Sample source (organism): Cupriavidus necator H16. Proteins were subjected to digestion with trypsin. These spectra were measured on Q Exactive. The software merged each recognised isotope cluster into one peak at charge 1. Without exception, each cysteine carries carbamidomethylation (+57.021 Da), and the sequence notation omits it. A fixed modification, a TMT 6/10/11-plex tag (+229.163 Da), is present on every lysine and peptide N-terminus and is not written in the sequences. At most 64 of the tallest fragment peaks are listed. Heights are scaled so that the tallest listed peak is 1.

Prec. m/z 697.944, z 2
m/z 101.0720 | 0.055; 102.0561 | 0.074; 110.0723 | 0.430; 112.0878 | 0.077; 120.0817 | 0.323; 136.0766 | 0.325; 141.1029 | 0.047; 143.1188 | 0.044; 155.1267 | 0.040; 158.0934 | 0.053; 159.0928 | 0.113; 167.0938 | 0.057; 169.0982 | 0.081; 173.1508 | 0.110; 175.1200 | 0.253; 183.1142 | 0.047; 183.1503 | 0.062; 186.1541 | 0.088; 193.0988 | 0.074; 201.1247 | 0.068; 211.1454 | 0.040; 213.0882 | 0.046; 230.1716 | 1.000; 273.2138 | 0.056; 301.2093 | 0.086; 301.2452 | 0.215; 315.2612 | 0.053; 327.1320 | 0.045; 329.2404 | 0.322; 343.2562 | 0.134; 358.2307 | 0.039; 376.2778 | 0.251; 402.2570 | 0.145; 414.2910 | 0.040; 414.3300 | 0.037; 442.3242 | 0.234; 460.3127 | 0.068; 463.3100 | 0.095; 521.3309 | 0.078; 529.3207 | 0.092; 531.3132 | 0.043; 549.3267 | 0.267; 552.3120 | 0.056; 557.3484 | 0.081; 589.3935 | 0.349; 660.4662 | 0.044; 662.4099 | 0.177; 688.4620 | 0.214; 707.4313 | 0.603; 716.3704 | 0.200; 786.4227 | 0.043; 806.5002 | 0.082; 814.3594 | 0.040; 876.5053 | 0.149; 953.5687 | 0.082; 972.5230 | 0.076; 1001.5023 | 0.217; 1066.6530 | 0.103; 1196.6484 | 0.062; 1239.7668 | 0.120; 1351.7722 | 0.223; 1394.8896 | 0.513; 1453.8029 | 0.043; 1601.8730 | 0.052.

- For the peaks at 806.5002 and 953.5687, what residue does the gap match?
  That is a gap of 147.0685, so it matches phenylalanine (F) (residue mass 147.0684).

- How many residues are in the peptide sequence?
  Length: 8 residues.

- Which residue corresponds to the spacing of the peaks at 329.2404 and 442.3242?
  The observed gap, 113.0838, agrees with the residue mass of leucine or isoleucine (L/I), 113.0841.

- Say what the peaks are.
  376.2778  y1
463.3100  y2
707.4313  y4
806.5002  y5
953.5687  y6
1066.6530  y7
329.2404  b1
442.3242  b2
589.3935  b3
688.4620  b4
301.2452  a1
414.3300  a2
660.4662  a4
1394.8896  parent
120.0817  Imm-F
230.1716  cleaved tag

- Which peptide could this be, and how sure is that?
  VIFVPFSK
ID confidence: 99%

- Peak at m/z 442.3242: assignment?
  m/z 442.3242 is identified as b2, representing the first 2 residues (VI), charge 1+.

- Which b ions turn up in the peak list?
  b1, b2, b3 and b4.